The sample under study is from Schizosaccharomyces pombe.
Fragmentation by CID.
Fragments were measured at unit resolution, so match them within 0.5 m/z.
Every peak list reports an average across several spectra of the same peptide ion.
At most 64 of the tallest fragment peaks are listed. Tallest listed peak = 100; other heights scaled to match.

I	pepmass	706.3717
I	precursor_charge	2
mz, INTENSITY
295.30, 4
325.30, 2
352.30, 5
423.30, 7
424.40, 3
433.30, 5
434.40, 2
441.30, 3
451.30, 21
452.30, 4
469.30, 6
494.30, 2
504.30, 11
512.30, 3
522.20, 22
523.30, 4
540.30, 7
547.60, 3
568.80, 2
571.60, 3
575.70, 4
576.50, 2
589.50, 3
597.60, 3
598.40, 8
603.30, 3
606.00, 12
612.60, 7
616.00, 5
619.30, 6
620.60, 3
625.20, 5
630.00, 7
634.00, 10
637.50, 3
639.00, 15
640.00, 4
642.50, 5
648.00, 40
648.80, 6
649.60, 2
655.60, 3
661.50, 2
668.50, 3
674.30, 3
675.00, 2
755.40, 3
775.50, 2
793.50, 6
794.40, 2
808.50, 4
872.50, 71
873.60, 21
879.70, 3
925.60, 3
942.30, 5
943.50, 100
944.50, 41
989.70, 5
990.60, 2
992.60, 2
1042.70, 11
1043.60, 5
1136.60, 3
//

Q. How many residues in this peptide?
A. Residue count: 15.

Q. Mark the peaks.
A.
423.30: y4
619.30: y6 +PV
872.50: y8 +PR
943.50: y9 +A
1042.70: y10 +V
606.00: y12²⁺ +PA
469.30: b6
540.30: b7 +A
637.50: b8 +P
793.50: b9 +R
989.70: b11 +PV
1136.60: b12 +M[Oxidation]
648.00: b14²⁺ +SA
504.30: y5-H2O
925.60: y9-H2O
451.30: b6-H2O
639.00: b14-H2O²⁺
441.30: a6
512.30: a7
522.20: y5 or b7-H2O
424.40: y4+i
452.30: b6-H2O+i
794.40: b9+i
873.60: y8+i
944.50: y9+i
990.60: b11+i
1043.60: y10+i

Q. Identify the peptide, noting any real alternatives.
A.
1. GSGPAVAPRPVM[Oxidation]SAV (0.99)

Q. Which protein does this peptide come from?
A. Non-classical export protein 2 homolog (fhn1, O74333), residues 169 to 183.

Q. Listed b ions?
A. b6, b7, b8, b9, b11, b12 and b14.